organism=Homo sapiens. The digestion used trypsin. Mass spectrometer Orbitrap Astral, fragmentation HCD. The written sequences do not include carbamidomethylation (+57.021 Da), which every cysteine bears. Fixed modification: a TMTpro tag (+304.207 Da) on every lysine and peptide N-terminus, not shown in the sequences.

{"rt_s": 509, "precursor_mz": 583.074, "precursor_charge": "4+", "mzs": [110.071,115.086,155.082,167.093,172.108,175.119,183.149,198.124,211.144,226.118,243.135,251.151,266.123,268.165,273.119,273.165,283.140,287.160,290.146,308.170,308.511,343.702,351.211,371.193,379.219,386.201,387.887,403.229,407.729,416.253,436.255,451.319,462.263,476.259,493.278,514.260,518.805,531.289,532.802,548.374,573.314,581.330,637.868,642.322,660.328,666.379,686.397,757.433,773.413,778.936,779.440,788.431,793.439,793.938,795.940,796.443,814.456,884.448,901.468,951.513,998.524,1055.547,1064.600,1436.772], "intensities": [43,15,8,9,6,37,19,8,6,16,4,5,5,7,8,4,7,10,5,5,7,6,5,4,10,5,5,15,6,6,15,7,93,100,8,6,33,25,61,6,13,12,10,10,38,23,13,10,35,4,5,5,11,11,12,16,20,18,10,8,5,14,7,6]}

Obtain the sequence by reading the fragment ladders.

At charge 4+, a precursor m/z of 583.074 gives a neutral mass of 2328.267 Da.

With water plus a proton (19.018) as the starting point, the y ladder from the C-terminus reads:
y1 175.119: +156.101 = R
y2 290.146: +115.027 = D
y3 403.229: +113.083 = L/I
y4 531.289: +128.060 = Q
y5 660.328: +129.039 = E
y6 773.413: +113.085 = L/I
y7 901.468: +128.055 = Q
y8 998.524: +97.056 = P
y9 1055.547: +57.023 = G
How far from the last y ion to MH+? 1273.73 = a gap of unknown composition

b series (read from the N-terminus; start 1.007, a proton):
b1 436.255: +435.248 = M with the terminal +304.21
b2 573.314: +137.059 = H
b3 686.397: +113.083 = L/I
b4 757.433: +71.036 = A
b5 814.456: +57.023 = G
b6 951.513: +137.057 = H
b7 1064.600: +113.087 = L/I

Across the two ladders, b 1064.600 to the complement of y 1055.547: 210.13 = a gap consistent with L/I + P

These steps get as far as MHLAGHL{210.13}GPQLEQLDR, leaving the gaps open. Leu and Ile weigh the same, so both are written L.

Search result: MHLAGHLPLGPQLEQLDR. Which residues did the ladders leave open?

Gap 210.13 -> PL (210.137)
The whole peptide comes to 2328.270 Da, against 2328.267 measured.

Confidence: secure
Peak annotations:
476.259	b6(2+)
532.802	b7(2+)
110.071	immonium H
660.328	y5
175.119	y1
773.413	y6
531.289	y4
666.379	b10(2+)
814.456	b5
183.149	internal-LP-28
884.448	y7-17
796.443	b5-18
226.118	internal-PQ
436.255	b1
403.229	y3
1055.547	y9
686.397	b3
573.314	b2
581.330	b8(2+)
757.433	b4
901.468	y7
379.219	b4(2+)
287.160	b2(2+)
642.322	y5-18
637.868	b9(2+)
198.124	internal-PQ-28
493.278	internal-PLGPQ
951.513	b6
155.082	internal-GP
273.119	y2-17
1064.600	b7
268.165	internal-PLG
283.140	internal-GPQ
343.702	b3(2+)
514.260	y4-17
407.729	b5(2+)
211.144	internal-LP
387.887	b8(3+)
386.201	y3-17
266.123	internal-AGH
290.146	y2
998.524	y8
308.170	internal-GHL
779.440	b12(2+) iso1
251.151	internal-HL
243.135	internal-LE
371.193	internal-QLE
778.936	b12(2+)